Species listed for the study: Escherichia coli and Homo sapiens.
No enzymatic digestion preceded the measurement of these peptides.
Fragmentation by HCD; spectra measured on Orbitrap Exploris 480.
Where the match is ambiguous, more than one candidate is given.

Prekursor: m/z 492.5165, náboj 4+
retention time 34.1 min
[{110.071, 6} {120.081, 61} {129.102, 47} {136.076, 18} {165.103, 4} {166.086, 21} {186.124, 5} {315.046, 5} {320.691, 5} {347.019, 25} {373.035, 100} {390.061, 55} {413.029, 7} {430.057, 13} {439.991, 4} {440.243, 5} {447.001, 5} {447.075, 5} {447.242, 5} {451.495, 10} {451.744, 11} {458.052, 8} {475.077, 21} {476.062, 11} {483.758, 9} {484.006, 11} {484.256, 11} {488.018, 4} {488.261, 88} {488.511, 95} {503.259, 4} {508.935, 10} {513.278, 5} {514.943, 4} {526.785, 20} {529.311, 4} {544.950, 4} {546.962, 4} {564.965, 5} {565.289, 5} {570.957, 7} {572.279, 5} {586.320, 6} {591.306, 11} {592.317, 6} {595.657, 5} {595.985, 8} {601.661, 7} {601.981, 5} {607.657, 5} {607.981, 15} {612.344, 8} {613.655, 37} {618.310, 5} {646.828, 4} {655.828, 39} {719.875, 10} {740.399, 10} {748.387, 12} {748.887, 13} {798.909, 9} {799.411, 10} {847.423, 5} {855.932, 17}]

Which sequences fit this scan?
KKNTGKEEQRARDLFF
Match confidence: near certain, 99%

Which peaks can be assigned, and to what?
prec-NH3++++ 13C = 488.511, prec-NH3++++ = 488.261, imm. F = 120.081, b2++ = 129.102, y10++ = 655.828, y15+++ = 613.655, y1 = 166.086, y8++ = 526.785, y14++ = 855.932, y12++ 13C = 748.887, y12++ = 748.387, y9++ = 591.306, y13++ 13C = 799.411, y11++ = 719.875, y13++ = 798.909, y14+++ = 570.957, b3++ = 186.124, y14-NH3++ = 847.423, b9-H2O++ = 513.278, b6-NH3++ = 320.691, b5 = 529.311, y10-H2O++ = 646.828, prec-H2O++++ = 488.018

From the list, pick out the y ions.
y1, y8, y9, y10, y11, y12, y13, y14 and y15.